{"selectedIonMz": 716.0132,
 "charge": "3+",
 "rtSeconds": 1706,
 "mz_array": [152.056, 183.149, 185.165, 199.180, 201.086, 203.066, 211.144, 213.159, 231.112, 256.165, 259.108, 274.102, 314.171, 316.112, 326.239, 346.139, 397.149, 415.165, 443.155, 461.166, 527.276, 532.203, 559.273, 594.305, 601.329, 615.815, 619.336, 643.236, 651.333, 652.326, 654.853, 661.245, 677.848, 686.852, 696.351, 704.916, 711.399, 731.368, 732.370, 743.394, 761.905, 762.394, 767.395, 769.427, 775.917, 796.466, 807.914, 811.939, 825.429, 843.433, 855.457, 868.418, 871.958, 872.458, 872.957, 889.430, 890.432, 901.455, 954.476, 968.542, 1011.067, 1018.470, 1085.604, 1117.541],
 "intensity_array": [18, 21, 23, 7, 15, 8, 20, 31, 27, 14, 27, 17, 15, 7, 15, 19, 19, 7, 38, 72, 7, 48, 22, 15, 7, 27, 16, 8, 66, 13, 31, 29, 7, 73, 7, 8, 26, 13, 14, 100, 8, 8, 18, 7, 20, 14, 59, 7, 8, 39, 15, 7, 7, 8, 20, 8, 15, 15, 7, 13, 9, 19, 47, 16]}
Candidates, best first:
1) [-17.0265]-QFSDAELAAIVESAHSM[+15.9949]GRK - 0.99
PTMs: cyclisation to pyroglutamate on the N-terminus and oxidation on M17; Chemical formula: C91H144N26O32S; Calculated monoisotopic mass: 2145.0161 Da; Backbone bonds with an ion: 12 of 19; Taxon: Caulobacter vibrioides; Neutral mass: 2145.018 Da
Identified fragments: {"594.305": "y5", "889.430": "y8", "1018.470": "y9", "1117.541": "y10", "559.273": "y10(2+)", "615.815": "y11(2+)", "651.333": "y12(2+)", "686.852": "y13(2+)", "743.394": "y14(2+)", "807.914": "y15(2+)", "843.433": "y16(2+)", "259.108": "b2", "346.139": "b3", "461.166": "b4", "532.203": "b5", "661.245": "b6", "825.429": "y8-CH4SO", "954.476": "y9-CH4SO", "527.276": "y10-CH4SO(2+)", "619.336": "y12-CH4SO(2+)", "654.853": "y13-CH4SO(2+)", "677.848": "y13-H2O(2+)", "711.399": "y14-CH4SO(2+)", "775.917": "y15-CH4SO(2+)", "443.155": "b4-H2O", "643.236": "b6-H2O", "231.112": "a2", "185.165": "internal-IV-CO", "201.086": "internal-AE", "203.066": "internal-SD", "213.159": "internal-IV", "256.165": "internal-LAA", "274.102": "internal-SDA", "314.171": "internal-AEL", "316.112": "internal-DAE"}

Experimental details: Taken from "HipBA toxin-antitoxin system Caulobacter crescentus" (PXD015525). Sample source (organism): Caulobacter vibrioides NA1000. Conditions of this sample: strain: NA1000; material: cells; genotype: wild type; time: exponential phase; medium: PYE; extract: SCX fraction, IMAC phosphopeptide enrichment. Proteins were subjected to digestion with trypsin. MS2 spectra: HCD, acquired on Q Exactive.